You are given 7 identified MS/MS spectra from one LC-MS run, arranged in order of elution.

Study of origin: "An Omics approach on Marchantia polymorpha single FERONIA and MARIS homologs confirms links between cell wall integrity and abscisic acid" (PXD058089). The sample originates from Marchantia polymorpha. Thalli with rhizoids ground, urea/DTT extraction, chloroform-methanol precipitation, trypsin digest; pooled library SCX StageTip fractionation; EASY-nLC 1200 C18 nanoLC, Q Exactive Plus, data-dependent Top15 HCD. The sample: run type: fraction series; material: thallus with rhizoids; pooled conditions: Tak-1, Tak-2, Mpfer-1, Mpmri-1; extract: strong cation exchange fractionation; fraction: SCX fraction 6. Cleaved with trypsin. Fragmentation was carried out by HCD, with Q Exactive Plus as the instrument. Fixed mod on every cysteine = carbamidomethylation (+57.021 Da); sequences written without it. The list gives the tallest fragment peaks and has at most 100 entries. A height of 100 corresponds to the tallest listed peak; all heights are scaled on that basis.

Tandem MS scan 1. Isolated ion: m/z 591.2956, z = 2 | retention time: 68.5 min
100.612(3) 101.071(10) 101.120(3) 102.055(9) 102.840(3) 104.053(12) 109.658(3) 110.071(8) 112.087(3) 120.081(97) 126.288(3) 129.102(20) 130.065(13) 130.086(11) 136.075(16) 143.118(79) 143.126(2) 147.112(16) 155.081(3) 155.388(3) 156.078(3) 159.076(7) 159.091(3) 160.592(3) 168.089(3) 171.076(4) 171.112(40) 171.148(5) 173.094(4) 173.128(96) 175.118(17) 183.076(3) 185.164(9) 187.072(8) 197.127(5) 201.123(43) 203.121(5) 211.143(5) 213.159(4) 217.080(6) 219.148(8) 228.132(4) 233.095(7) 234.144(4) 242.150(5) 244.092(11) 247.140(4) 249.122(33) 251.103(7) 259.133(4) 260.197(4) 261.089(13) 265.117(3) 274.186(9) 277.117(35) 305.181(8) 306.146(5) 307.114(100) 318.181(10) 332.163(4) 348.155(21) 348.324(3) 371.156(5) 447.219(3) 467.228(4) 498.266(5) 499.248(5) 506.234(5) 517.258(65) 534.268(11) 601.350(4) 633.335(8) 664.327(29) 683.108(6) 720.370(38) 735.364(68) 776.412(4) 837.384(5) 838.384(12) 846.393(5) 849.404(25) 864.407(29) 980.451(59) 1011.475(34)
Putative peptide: AVFEAFPDASK
Match confidence: secure, 99%
Labelled peaks: imm(F) = 120.08, a2 = 143.12, y7 = 735.36, y5 = 517.26, b2 = 171.11, y9 = 1011.48, y6 = 664.33, y8 = 864.41, internal FEA = 348.16, y1-H2O = 129.10, y1 = 147.11, y1-NH3 = 130.09, b3 = 318.18, imm(E) = 102.06, y3 = 305.18, internal PDAS = 371.16, y8-H2O = 846.39, y5-H2O = 499.25, y2 = 234.14, y5 2+ = 259.13, b4 = 447.22

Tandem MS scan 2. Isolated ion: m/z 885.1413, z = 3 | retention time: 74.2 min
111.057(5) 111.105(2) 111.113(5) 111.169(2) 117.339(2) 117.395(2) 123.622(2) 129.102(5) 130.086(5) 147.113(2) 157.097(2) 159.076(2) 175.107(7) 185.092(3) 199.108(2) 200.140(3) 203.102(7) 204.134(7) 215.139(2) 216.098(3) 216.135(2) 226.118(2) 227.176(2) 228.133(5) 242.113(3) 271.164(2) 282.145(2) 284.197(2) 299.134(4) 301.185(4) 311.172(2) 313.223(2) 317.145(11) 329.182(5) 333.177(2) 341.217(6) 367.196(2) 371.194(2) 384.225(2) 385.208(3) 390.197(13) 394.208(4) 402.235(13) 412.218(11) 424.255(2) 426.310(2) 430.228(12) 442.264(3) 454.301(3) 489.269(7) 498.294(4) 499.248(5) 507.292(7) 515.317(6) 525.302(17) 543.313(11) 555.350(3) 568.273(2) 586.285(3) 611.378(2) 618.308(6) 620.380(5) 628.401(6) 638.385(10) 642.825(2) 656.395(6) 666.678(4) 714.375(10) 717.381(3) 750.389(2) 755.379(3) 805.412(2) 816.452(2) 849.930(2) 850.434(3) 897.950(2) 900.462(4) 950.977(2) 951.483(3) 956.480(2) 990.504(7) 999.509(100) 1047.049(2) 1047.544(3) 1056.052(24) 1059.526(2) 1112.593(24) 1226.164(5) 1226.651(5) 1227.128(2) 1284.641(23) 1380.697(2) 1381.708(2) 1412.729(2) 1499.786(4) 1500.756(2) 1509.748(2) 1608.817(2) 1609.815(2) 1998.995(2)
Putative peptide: TTGGILLPTTAQSKPQGGEVVEVGEGK
Match confidence: secure, 99%
Labelled peaks: y20 2+ = 999.51, y21 2+ = 1056.05, y22 2+ = 1112.59, y13 = 1284.64, b6-H2O = 525.30, y4 = 390.20, a5 = 402.24, b5 = 430.23, b4 = 317.15, b6 = 543.31, b5-H2O = 412.22, b7-H2O = 638.39, y5 = 489.27, b2 = 203.10, a2 = 175.11, y20-H2O 2+ = 990.50, y2 = 204.13, internal GGIL = 341.22, y6 = 618.31, b7 = 656.40, a7 = 628.40, a6 = 515.32, internal PTTAQ = 499.25, y1-NH3 = 130.09, internal GGI = 228.13, y1-H2O = 129.10, internal TGGI = 329.18, y25 2+ = 1226.16, y18 2+ = 900.46, b4-H2O = 299.13, y19 2+ iso1 = 951.48, internal GEVV = 385.21, y7 = 717.38, b3-H2O = 242.11, y21-NH3 2+ = 1047.54, y17 2+ iso1 = 850.43, b2-H2O = 185.09, internal QS = 216.10, internal PTTAQS = 586.29, y19 2+ = 950.98, internal VG = 157.10, y11 = 1059.53, internal IL = 227.18, y17 2+ = 849.93, y16-H2O = 1609.82, internal PTTA = 371.19, y1 = 147.11, y14 = 1412.73, internal PQGGEV = 568.27, y13 2+ = 642.83, internal GIL = 284.20, y21-H2O 2+ = 1047.05, internal PT = 199.11, internal SK = 216.14, y3 = 333.18, y8 = 816.45, y15 2+ = 750.39, internal TG = 159.08, y16-H2O 2+ = 805.41, internal PQ = 226.12

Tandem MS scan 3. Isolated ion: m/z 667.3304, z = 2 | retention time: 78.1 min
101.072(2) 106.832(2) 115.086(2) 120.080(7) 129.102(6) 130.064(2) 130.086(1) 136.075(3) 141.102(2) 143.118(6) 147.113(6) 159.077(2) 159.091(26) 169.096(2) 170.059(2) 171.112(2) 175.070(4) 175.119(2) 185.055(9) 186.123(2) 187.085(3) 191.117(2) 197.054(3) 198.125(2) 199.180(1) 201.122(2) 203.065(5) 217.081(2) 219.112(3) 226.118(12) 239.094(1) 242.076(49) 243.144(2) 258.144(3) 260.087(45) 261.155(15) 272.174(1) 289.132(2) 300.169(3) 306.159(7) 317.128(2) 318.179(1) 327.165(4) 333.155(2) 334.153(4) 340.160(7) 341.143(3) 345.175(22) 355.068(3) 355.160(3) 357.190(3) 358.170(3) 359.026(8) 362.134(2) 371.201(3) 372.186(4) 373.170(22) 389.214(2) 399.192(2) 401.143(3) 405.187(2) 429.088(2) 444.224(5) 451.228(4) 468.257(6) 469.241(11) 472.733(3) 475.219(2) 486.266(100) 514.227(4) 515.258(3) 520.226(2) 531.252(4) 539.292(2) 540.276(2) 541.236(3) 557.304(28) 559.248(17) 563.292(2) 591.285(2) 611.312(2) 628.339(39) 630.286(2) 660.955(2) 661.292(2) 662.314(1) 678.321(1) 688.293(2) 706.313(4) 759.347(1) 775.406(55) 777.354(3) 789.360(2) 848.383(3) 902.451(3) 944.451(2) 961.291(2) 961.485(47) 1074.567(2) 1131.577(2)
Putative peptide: DSGLWFAAPQNK
Match confidence: secure, 99%
Labelled peaks: y4 = 486.27, y7 = 775.41, b3-H2O = 242.08, y8 = 961.49, b3 = 260.09, y6 = 628.34, y5 = 557.30, imm(W) = 159.09, a4 = 345.18, b4 = 373.17, b5 = 559.25, y2 = 261.16, internal PQ = 226.12, y4-NH3 = 469.24, b2-H2O = 185.06, internal PQN = 340.16, imm(F) = 120.08, y6-NH3 2+ = 306.16, internal GL-CO = 143.12, y1 = 147.11, y4-H2O = 468.26, y1-H2O = 129.10, internal SGLW = 444.22, b2 = 203.07, y3-NH3 = 372.19, b6 = 706.31, a2 = 175.07, internal WF = 334.15, a5 = 531.25, internal FA = 219.11, b7 = 777.35, internal GLW = 357.19, y3-H2O = 371.20, b5-H2O = 541.24, y8-NH3 2+ = 472.73, internal LW = 300.17, internal SGL = 258.14, b8 = 848.38, b4-H2O = 355.16, internal WFA = 405.19, y8-NH3 = 944.45, y2-H2O = 243.14, y9 = 1074.57, y5-NH3 = 540.28, internal AP-CO = 141.10, y3 = 389.21, internal FA-CO = 191.12, internal GL = 171.11, imm(Q) = 101.07, internal PQ-CO = 198.13, y6-NH3 = 611.31, internal AP = 169.10, a6 = 678.32, y1-NH3 = 130.09, b7-H2O = 759.35, internal LW-CO = 272.17

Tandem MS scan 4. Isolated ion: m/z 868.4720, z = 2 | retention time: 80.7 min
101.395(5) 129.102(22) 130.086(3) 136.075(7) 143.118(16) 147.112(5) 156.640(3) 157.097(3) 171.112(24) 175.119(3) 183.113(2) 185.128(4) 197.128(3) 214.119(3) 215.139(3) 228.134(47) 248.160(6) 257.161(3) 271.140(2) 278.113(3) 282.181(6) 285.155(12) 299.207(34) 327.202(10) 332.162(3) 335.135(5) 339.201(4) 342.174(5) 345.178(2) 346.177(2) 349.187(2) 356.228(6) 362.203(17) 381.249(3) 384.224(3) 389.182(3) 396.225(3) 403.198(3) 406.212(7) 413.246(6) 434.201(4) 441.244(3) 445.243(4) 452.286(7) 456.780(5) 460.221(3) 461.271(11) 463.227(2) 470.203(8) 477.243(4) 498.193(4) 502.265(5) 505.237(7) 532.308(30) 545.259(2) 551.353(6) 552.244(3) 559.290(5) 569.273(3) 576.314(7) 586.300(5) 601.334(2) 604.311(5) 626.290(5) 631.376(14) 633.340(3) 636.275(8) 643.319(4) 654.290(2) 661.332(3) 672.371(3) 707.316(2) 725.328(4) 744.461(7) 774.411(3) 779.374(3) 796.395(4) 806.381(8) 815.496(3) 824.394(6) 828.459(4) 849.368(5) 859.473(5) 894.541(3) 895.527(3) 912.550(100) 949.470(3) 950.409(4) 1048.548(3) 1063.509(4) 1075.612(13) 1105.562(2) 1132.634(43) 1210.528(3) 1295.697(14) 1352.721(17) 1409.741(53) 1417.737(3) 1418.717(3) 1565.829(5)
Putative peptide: AVGVGGYGYPALVAVNTK
Match confidence: secure, 99%
Labelled peaks: y9 = 912.55, y14 = 1409.74, b3 = 228.13, y11 = 1132.63, a4 = 299.21, y5 = 532.31, b2 = 171.11, y1-H2O = 129.10, y3 = 362.20, y13 = 1352.72, a2 = 143.12, y12 = 1295.70, y6 = 631.38, y10 = 1075.61, internal AVN = 285.16, y4 = 461.27, b4 = 327.20, b9-H2O = 806.38, imm(Y) = 136.08, internal PALVA = 452.29, a7 = 576.31, y7 = 744.46, a5 = 356.23, b9 = 824.39, y2 = 248.16, internal PAL = 282.18, internal PALVAV = 551.35, internal GGYG = 335.14, b7 = 604.31, y1 = 147.11, y9 2+ = 456.78, prec-H2O 2+ = 859.47, y16 = 1565.83, b7-H2O = 586.30, b8-H2O = 643.32, internal AL = 185.13, internal YPAL = 445.24, a9 = 796.40, internal VN = 214.12, internal PALV = 381.25, b6 = 441.24, b5 = 384.22, internal GYPA = 389.18, internal VG = 157.10, b8 = 661.33, internal GGY = 278.11, y9-H2O = 894.54, y8 = 815.50, y16-H2O 2+ = 774.41, y9-NH3 = 895.53, internal YPA = 332.16, y1-NH3 = 130.09, internal GVGG = 271.14, b12 = 1105.56, y3-NH3 = 345.18

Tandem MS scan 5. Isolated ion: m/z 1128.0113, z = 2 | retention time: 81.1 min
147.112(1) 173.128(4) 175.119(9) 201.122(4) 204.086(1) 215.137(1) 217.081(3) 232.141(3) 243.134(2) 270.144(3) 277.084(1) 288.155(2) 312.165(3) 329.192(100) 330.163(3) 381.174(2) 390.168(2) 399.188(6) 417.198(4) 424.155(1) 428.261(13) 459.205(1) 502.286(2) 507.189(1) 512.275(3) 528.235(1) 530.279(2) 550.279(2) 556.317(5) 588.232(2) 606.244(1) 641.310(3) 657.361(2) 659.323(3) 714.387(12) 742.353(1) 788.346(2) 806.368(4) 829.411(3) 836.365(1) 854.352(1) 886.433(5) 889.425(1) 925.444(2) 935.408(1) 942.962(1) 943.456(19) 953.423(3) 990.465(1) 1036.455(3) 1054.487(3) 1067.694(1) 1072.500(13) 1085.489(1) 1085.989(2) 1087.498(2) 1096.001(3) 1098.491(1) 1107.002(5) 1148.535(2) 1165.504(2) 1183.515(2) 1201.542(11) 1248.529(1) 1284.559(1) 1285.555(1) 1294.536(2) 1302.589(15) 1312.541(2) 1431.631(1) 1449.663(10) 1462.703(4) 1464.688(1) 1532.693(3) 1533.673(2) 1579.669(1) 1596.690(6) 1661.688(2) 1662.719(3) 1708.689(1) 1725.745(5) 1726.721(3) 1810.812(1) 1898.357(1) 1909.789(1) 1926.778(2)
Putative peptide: SLSELEM(ox)FTEEGGDGTQVPGR
Match confidence: secure, 99%
Labelled peaks: y3 = 329.19, y10 = 943.46, y13 = 1302.59, y4 = 428.26, y11 = 1072.50, y7 = 714.39, y12 = 1201.54, y14 = 1449.66, y1 = 175.12, y15 = 1596.69, b4-H2O = 399.19, y9 = 886.43, y5 = 556.32, y16 = 1725.75, b4 = 417.20, b7 = 806.37, b2 = 201.12, a2 = 173.13, y2 = 232.14, internal LSE = 330.16, y15-CH4SO = 1532.69, b5-H2O = 512.28, b6-H2O = 641.31, b9 = 1054.49, y8 = 829.41, y3-NH3 = 312.17, b8 = 953.42, b3-H2O = 270.14, internal SE = 217.08, b9-H2O = 1036.46, prec-CH4SO 2+ = 1096.00, b6 = 659.32, b10 = 1183.52, b7-H2O = 788.35, b5 = 530.28, y6 = 657.36, internal EL = 243.13, y10-H2O = 925.44, b3 = 288.16, internal LEM(ox) = 390.17, a5 = 502.29, b11 = 1312.54, b10-H2O = 1165.50, b11-H2O = 1294.54, b8-H2O = 935.41, b18-NH3 = 1909.79, y13-NH3 = 1285.56, internal EM(ox) = 277.08, b8-CH4SO = 889.43, y11-NH3 2+ = 528.24, y16-NH3 = 1708.69, y14-H2O = 1431.63, internal EM(ox)F = 424.16, a11 = 1284.56, internal EL-CO = 215.14, internal SELE = 459.21, y15-NH3 = 1579.67

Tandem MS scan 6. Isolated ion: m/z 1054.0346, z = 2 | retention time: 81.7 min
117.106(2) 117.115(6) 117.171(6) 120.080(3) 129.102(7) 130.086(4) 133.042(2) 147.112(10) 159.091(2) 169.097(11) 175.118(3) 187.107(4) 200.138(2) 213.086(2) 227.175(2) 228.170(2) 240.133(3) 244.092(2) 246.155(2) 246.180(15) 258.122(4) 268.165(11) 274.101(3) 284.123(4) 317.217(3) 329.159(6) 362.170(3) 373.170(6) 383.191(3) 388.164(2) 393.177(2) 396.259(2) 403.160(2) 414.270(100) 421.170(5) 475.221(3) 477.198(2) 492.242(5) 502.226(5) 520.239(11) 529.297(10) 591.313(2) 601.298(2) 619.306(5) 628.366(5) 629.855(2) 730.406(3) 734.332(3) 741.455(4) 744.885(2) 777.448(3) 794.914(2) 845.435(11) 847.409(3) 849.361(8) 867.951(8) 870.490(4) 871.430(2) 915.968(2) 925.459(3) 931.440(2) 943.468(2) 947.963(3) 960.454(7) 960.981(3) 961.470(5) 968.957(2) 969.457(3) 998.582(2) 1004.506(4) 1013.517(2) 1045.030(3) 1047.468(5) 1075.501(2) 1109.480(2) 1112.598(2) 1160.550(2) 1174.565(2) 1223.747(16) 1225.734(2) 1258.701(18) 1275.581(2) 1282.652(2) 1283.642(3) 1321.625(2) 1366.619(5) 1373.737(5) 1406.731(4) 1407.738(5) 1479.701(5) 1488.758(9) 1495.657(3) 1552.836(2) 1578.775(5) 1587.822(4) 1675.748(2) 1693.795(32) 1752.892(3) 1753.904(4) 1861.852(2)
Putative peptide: VSADFVDDPYKEIVDPAVK
Match confidence: secure, 99%
Labelled peaks: y4 = 414.27, b15 = 1693.80, y11 = 1258.70, y2 = 246.18, b2-H2O = 169.10, b5 = 520.24, internal PAV = 268.17, y1 = 147.11, y5 = 529.30, y13 = 1488.76, b8 = 849.36, y15 2+ = 867.95, y1-H2O = 129.10, b4 = 373.17, internal SADF = 421.17, y12 = 1373.74, b14 = 1578.78, b5-H2O = 502.23, b12 = 1366.62, b13 = 1479.70, a5 = 492.24, y6 = 628.37, b6 = 619.31, y18 2+ = 1004.51, internal DPA = 284.12, y7 = 741.46, y8 = 870.49, b2 = 187.11, y1-NH3 = 130.09, y14 = 1587.82, b7 = 734.33, internal SAD = 274.10, prec-H2O 2+ = 1045.03, y16 2+ = 925.46, y17 2+ = 960.98, y3 = 317.22, internal VDPA = 383.19, b3-H2O = 240.13, internal DFV = 362.17, b15 2+ = 847.41, imm(F) = 120.08, y13 2+ = 744.89, b10 = 1109.48, b17 2+ = 931.44, y2-H2O = 228.17, b6-H2O = 601.30, internal DP = 213.09, y11 2+ = 629.86, y4-H2O = 396.26, y9 = 998.58, a6 = 591.31, internal DFVD = 477.20

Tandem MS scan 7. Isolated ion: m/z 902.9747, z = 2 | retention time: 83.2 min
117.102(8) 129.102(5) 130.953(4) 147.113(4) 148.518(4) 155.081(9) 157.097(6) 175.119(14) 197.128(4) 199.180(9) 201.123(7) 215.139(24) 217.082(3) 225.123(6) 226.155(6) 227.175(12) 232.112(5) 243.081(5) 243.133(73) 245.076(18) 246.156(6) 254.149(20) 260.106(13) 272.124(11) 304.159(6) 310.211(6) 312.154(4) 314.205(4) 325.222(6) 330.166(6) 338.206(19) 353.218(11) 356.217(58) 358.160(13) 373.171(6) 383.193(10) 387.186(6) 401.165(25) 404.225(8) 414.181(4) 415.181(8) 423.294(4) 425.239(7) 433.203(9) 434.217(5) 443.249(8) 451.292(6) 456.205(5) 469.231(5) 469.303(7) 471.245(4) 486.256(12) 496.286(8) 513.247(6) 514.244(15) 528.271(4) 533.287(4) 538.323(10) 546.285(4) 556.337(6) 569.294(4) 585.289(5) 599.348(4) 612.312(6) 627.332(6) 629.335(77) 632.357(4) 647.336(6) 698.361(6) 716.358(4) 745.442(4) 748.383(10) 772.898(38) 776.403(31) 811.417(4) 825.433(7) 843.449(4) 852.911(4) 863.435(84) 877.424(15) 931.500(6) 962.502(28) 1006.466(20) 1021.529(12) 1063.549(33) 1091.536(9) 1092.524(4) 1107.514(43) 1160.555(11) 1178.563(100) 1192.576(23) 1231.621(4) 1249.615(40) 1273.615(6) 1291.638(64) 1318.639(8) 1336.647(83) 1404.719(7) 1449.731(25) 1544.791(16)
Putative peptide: ELLLSADTVSFPQGTAR
Match confidence: secure, 99%
Labelled peaks: y8 = 863.44, y13 = 1336.65, y6 = 629.34, b2 = 243.13, b3 = 356.22, y12 = 1249.62, y15-H2O 2+ = 772.90, y10 = 1063.55, y7 = 776.40, y9 = 962.50, y14 = 1449.73, a2 = 215.14, b3-H2O = 338.21, y15-H2O = 1544.79, y1 = 175.12, internal LL = 227.18, b5-H2O = 538.32, internal LL-CO = 199.18, y4 = 404.23, y13-H2O = 1318.64, b4 = 469.30, internal LS = 201.12, b8-H2O = 825.43, y6-NH3 = 612.31, internal LSAD = 387.19, b4-H2O = 451.29, b2-H2O = 225.12, b5 = 556.34, y2 = 246.16, b8 = 843.45, internal LLS = 314.21, y14-H2O 2+ = 716.36, internal DT = 217.08
Likely also present: VCPGVVTCADIVVMAGR [z=2] - b2 = 260.11, b4 = 414.18, y4 = 434.22, b5 = 513.25, y5 = 533.29, y6 = 632.36, y7 = 745.44, y9 = 931.50, y10 = 1091.54, y11 = 1192.58